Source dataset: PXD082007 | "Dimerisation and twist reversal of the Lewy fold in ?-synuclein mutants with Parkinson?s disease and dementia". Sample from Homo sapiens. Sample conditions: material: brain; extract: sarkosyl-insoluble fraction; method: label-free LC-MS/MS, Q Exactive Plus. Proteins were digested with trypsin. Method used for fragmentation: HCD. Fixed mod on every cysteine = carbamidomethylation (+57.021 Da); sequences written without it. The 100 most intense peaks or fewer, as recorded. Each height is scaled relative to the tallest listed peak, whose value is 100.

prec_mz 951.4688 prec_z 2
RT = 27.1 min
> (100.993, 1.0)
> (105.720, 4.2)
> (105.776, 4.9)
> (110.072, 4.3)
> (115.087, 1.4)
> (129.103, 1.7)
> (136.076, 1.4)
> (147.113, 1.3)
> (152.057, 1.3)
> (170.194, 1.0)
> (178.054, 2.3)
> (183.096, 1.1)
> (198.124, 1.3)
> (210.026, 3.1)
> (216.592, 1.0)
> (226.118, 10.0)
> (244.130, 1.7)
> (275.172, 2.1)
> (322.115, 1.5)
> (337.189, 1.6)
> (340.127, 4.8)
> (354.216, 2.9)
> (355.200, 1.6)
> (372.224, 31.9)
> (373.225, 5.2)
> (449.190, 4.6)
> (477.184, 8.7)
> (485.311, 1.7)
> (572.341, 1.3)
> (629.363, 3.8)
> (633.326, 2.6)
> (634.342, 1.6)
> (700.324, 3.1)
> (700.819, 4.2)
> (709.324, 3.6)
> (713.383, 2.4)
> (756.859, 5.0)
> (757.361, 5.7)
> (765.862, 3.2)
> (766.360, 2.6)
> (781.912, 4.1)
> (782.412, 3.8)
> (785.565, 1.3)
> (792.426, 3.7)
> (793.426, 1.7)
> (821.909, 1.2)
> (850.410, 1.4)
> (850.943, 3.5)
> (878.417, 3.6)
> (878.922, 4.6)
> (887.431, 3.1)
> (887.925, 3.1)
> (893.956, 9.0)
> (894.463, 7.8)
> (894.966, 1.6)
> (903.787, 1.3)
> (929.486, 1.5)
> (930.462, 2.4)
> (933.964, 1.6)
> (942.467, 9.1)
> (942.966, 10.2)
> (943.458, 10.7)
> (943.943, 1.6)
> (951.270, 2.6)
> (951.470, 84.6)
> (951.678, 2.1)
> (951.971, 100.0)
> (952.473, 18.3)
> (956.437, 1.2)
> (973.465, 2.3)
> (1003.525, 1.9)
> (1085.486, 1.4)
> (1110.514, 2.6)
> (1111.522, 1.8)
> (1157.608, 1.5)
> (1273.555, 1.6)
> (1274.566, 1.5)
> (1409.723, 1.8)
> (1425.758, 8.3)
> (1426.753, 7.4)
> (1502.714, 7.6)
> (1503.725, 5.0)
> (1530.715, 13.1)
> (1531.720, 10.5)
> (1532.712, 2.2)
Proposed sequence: DSHHPARTAHYGSLPQK, probability 99%
Modifications: none; Formula: C82H124N28O25; Theoretical neutral mass: 1900.9292 Da; Precursor mass error: -3.3 ppm; Share of listed intensity explained: 84%; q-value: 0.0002; From protein: Myelin basic protein (MBP, P02686); Residues: 193-209; Species: Homo sapiens; Precursor neutral mass: 1900.923 Da; Residues whose order the peaks leave open: S2-H3, P5-A9
Ion assignments: 110.072 = imm. H | 129.103 = y1-H2O | 136.076 = imm. Y | 147.113 = y1 | 198.124 = PQ-CO internal | 226.118 = PQ internal | 275.172 = y2 | 322.115 = b3-H2O | 340.127 = b3 | 354.216 = y3-H2O | 355.200 = y3-NH3 | 372.224 = y3 | 373.225 = y3 M+1 | 449.190 = a4 | 477.184 = b4 | 485.311 = y4 | 572.341 = y5 | 629.363 = y6 | 634.342 = PARTAH internal | 700.324 = b13-H2O 2+ | 700.819 = b13-H2O 2+ M+1 | 709.324 = b13 2+ | 713.383 = y13 2+ | 756.859 = b14-H2O 2+ | 757.361 = b14-H2O 2+ M+1 | 765.862 = b14 2+ | 766.360 = b14 2+ M+1 | 781.912 = y14 2+ | 782.412 = y14 2+ M+1 | 792.426 = y7 | 793.426 = y7 M+1 | 878.417 = b16 2+ | 878.922 = b16 2+ M+1 | 893.956 = y16 2+ | 894.463 = y16 2+ M+1 | 894.966 = y16 2+ M+2 | 929.486 = y8 | 942.467 = parent-H2O 2+ | 942.966 = parent-H2O 2+ M+1 | 951.470 = parent 2+ | 951.971 = parent 2+ M+1 | 952.473 = parent 2+ M+2 | 956.437 = b9-NH3 | 973.465 = b9 | 1110.514 = b10 | 1111.522 = b10 M+1 | 1425.758 = y13 | 1426.753 = y13 M+1 | 1530.715 = b14 | 1531.720 = b14 M+1 | 1532.712 = b14 M+2